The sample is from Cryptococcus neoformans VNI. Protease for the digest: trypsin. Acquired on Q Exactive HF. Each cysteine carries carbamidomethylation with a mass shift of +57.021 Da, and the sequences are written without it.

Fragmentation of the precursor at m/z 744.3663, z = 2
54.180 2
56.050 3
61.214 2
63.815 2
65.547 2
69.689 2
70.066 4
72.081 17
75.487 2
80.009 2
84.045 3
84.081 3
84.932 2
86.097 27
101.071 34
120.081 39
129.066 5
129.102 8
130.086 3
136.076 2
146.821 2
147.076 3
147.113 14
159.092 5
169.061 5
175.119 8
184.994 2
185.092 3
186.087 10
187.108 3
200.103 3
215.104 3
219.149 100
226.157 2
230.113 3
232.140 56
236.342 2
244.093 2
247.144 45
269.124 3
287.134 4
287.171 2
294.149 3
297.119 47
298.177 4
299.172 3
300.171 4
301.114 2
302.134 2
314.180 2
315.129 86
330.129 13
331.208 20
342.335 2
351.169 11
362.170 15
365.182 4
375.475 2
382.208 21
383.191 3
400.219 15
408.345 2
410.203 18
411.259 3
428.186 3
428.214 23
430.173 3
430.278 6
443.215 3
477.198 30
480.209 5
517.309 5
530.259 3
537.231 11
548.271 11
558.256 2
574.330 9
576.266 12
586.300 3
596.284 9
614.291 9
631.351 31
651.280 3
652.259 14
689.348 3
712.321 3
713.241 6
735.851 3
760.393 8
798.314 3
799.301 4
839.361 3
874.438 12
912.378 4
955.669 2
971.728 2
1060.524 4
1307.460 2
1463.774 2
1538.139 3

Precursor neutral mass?
Mass (neutral) 1486.718 Da, computed as (m/z − 1.00728) × 2.

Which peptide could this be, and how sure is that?
- EGQIWNEGGSVVGR | confident

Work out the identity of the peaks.
175.119: y1 | 232.140: y2 | 331.208: y3 | 430.278: y4 | 517.309: y5 | 574.330: y6 | 631.351: y7 | 760.393: y8 | 874.438: y9 | 1060.524: y10 | 315.129: b3 | 428.214: b4 | 614.291: b5 | 314.180: y3-NH3 | 169.061: b2-H2O | 297.119: b3-H2O | 410.203: b4-H2O | 596.284: b5-H2O | 839.361: b7-H2O | 287.134: a3 | 400.219: a4 | 586.300: a5 | 735.851: precursor-NH3²⁺ | 186.087: internal GQ | 187.108: internal SV | 244.093: internal NE | 299.172: internal GQI | 300.171: internal IW | 301.114: internal NEG | 430.173: internal WNE | 72.081: imm. V | 84.045: imm. E-H2O | 86.097: imm. L/I | 101.071: imm. Q | 159.092: imm. W

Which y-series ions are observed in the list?
y1, y2, y3, y4, y5, y6, y7, y8, y9 and y10.

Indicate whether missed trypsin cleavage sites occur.
Count: 0.

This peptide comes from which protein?
DUF6987 domain-containing protein (CNAG_00848, J9VK61), residues 560 to 573.

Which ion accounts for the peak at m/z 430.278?
Ion y4 is the peak at m/z 430.278: the last 4 residues (VVGR), charge 1+.